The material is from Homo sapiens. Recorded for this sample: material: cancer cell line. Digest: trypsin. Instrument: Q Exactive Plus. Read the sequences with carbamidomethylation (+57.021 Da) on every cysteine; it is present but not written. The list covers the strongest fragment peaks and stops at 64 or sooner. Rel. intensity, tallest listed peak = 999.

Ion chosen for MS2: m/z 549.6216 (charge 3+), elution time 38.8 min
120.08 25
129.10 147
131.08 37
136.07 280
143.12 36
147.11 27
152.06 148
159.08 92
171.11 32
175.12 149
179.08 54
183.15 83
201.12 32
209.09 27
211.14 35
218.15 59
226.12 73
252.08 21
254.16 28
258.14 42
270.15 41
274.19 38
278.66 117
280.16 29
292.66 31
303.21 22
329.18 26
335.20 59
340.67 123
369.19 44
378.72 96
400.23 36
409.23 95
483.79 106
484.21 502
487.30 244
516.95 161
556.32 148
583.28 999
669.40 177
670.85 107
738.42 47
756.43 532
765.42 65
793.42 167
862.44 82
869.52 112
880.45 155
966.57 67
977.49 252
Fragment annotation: [(756.43, "b6"), (175.12, "y1"), (869.52, "b7"), (378.72, "b6^2+"), (738.42, "b6-H2O"), (258.14, "b2")]
Top candidate: KELQKELQEQMSR
Estimated confidence: unlikely
Also possible: none found